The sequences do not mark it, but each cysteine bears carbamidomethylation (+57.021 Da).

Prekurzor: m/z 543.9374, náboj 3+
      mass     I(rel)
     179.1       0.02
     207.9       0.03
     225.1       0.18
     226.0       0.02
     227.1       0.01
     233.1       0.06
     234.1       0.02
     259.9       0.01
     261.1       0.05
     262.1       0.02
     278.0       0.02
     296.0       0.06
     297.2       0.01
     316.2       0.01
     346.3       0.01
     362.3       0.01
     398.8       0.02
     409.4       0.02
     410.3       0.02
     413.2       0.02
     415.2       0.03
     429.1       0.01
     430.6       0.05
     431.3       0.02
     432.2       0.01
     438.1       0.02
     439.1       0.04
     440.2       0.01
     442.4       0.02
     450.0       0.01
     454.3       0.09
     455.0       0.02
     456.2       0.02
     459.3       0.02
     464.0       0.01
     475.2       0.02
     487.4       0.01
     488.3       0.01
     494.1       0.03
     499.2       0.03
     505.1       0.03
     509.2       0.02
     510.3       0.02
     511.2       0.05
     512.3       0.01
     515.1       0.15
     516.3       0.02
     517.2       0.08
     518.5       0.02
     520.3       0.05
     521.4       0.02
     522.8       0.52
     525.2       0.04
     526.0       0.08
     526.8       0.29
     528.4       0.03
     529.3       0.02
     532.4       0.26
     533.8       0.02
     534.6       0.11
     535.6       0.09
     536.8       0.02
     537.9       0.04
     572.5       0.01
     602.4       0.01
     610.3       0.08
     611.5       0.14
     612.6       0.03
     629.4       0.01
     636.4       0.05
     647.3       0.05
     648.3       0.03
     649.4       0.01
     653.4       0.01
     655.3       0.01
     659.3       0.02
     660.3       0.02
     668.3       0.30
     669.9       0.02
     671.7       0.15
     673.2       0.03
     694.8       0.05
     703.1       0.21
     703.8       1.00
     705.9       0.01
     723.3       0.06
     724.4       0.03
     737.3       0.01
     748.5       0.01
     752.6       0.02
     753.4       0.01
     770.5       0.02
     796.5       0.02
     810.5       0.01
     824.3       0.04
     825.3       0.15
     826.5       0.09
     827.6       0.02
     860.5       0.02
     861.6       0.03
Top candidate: SHAIFTIHLCQM[Oxidation]R
Certainty: 99%
Runners-up: nothing close
Elemental formula: C70H112N22O19S2 | Share of listed intensity explained: 37% | Taxon: Mus musculus | Observed mass: 1628.790 Da | Order not shown by the fragments: F5-I7, C10-R13
Fragment annotation: 703.8: y(11)^2+, 668.3: y(10)^2+, 225.1: b(2), 515.1: y(12)^3+, 611.5: y(9)^2+, 454.3: b(8)^2+, 610.3: y(4), 296.0: b(3), 723.3: y(5), 724.4: y(5) M+1, 409.4: b(4), 860.5: y(6), 770.5: b(7)

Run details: This one is from Mus musculus. Kif21b or control IgG immunoprecipitation from E18 cortex lysate, TCA precipitation, reduction/alkylation, Lys-C/trypsin digestion, C18 desalting; nano-LC C18 90 min gradient, positive DDA top20 CID, injected in triplicate. Sample details: material: brain cortex; time: embryonic day 18. Protease: trypsin. Fragmentation by CID; spectra measured on Orbitrap Exploris 480. MS2 resolution: low (0.5 m/z tolerance).